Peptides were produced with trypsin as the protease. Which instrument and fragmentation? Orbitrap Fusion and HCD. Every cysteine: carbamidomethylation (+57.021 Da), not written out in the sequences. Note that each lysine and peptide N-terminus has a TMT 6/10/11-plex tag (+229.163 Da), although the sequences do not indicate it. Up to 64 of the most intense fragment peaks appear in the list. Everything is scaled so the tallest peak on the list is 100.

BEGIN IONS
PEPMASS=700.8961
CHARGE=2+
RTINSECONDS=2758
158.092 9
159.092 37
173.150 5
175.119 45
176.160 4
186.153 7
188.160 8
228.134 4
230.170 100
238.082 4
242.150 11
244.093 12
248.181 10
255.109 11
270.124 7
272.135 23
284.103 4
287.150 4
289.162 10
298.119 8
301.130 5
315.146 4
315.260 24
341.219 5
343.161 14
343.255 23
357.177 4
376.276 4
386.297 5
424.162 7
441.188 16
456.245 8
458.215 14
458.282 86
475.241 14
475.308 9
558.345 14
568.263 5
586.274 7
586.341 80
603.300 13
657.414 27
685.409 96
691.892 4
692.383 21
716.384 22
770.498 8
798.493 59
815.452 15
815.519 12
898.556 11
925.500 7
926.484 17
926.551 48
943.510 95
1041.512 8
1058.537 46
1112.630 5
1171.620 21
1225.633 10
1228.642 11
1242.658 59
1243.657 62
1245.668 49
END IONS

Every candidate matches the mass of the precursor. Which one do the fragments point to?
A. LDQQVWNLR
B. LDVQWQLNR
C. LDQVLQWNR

C, sequence LDQVLQWNR. Number of matched b and y ions: 7 for A, 9 for B and 15 for C.

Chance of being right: 0.99
Ion assignments:
* 230.170 = cleaved tag
* 685.409 = b4
* 943.510 = y7
* 458.282 = b2
* 586.341 = b3
* 798.493 = b5
* 926.551 = b6
* 1058.537 = y8
* 175.119 = y1
* 159.092 = W immonium
* 657.414 = a4
* 315.260 = a1
* 272.135 = y2-NH3
* 343.255 = b1
* 716.384 = y5
* 692.383 = parent-NH3++
* 926.484 = y7-NH3
* 815.452 = y6
* 475.241 = y3
* 558.345 = a3
* 343.161 = int. DQV
* 458.215 = y3-NH3
* 603.300 = y4
* 244.093 = int. DQ
* 898.556 = a6
* 242.150 = int. LQ
* 289.162 = y2
* 158.092 = y1-NH3
* 770.498 = a5
* 1041.512 = y8-NH3
* 456.245 = int. DQVL
* 586.274 = y4-NH3
* 1112.630 = b7
* 341.219 = int. QVL
* 301.130 = int. WN
* 287.150 = int. QW-CO
* 691.892 = parent-H2O++
* 315.146 = int. QW
* 228.134 = int. QV